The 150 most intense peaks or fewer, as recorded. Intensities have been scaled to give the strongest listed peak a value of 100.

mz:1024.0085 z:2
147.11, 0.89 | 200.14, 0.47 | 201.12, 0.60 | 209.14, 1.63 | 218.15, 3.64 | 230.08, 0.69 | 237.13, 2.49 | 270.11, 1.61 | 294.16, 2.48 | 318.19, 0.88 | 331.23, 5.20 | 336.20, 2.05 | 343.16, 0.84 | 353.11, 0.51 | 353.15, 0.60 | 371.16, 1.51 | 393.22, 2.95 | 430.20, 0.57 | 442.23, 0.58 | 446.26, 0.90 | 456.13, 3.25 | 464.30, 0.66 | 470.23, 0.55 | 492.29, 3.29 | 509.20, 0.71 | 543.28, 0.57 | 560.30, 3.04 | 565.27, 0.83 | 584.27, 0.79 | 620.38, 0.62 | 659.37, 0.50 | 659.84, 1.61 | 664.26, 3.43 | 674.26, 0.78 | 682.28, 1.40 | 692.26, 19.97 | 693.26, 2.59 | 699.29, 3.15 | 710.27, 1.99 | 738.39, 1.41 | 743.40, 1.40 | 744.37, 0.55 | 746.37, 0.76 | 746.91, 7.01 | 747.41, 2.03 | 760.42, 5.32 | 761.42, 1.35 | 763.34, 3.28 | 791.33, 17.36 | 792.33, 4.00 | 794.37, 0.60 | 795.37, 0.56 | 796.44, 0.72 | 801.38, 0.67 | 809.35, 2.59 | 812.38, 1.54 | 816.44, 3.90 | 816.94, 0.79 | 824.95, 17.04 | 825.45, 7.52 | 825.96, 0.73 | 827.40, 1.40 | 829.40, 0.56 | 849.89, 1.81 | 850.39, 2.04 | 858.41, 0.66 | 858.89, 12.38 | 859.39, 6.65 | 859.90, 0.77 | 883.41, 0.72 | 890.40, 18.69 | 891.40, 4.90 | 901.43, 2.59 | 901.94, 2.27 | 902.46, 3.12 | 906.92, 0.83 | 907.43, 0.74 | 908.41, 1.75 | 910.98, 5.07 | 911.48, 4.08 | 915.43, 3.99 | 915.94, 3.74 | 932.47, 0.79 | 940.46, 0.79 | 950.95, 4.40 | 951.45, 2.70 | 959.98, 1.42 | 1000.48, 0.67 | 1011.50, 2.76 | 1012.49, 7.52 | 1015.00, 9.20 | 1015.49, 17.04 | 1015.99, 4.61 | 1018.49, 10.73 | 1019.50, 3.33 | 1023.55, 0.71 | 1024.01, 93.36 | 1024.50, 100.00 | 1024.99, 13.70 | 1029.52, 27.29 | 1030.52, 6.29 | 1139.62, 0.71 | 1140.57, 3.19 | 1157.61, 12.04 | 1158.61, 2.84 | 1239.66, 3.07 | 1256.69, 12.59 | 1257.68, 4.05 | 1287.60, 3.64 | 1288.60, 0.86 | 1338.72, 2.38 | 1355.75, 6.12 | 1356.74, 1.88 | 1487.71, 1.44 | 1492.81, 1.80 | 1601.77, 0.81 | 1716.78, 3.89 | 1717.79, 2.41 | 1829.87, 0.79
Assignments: 147.11 -> y1; 200.14 -> y2-H2O; 201.12 -> y2-NH3; 209.14 -> internal VH-CO; 218.15 -> y2; 230.08 -> internal ND; 237.13 -> internal VH; 270.11 -> internal PGD; 294.16 -> internal GVH; 331.23 -> y3; 336.20 -> internal VHV; 343.16 -> internal NDI; 371.16 -> internal PGDT; 393.22 -> internal GVHV; 430.20 -> internal DTVN; 442.23 -> internal VNDI; 446.26 -> y4; 456.13 -> b5; 464.30 -> internal HVVK; 470.23 -> internal PGDTV; 543.28 -> y5-NH3; 560.30 -> y5; 584.27 -> internal PGDTVN; 659.37 -> y6; 674.26 -> b7-H2O; 692.26 -> b7; 693.26 -> b7 M+1; 738.39 -> y14-NH3++; 743.40 -> y7-NH3; 746.91 -> y14++; 747.41 -> y14++ M+1; 760.42 -> y7; 761.42 -> y7 M+1; 763.34 -> a8; 791.33 -> b8; 792.33 -> b8 M+1; 796.44 -> y15++; 801.38 -> b16++; 816.44 -> y16-NH3++; 816.94 -> y16-NH3++ M+1; 824.95 -> y16++; 825.45 -> y16++ M+1; 825.96 -> y16++ M+2; 849.89 -> b17-H2O++; 850.39 -> b17-H2O++ M+1; 858.41 -> y8-NH3; 858.89 -> b17++; 859.39 -> b17++ M+1; 859.90 -> b17++ M+2; 890.40 -> b9; 891.40 -> b9 M+1; 906.92 -> b18-NH3++; 915.43 -> b18++; 915.94 -> b18++ M+1; 932.47 -> y9; 950.95 -> b19++; 951.45 -> b19++ M+1; 1000.48 -> b10-H2O; 1011.50 -> y10-H2O; 1012.49 -> y10-NH3; 1015.00 -> p-H2O++; 1015.49 -> p-NH3++; 1018.49 -> b10; 1019.50 -> b10 M+1; 1024.01 -> p++; 1024.50 -> p++ M+1; 1029.52 -> y10; 1030.52 -> y10 M+1; 1157.61 -> y11; 1158.61 -> y11 M+1; 1239.66 -> y12-NH3; 1256.69 -> y12; 1257.68 -> y12 M+1; 1287.60 -> b13; 1288.60 -> b13 M+1; 1338.72 -> y13-NH3; 1355.75 -> y13; 1487.71 -> b15; 1492.81 -> y14; 1601.77 -> b16; 1716.78 -> b17; 1717.79 -> b17 M+1; 1829.87 -> b18
Peptide: EDGN[-17.0265]GVHVVKPGDTVNDIAK - 65%
Observed mass: 2046.002 Da

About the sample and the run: The sample material stems from Rattus norvegicus. Proteins were cut into peptides with trypsin. The instrument was Q Exactive, and the fragmentation method was HCD.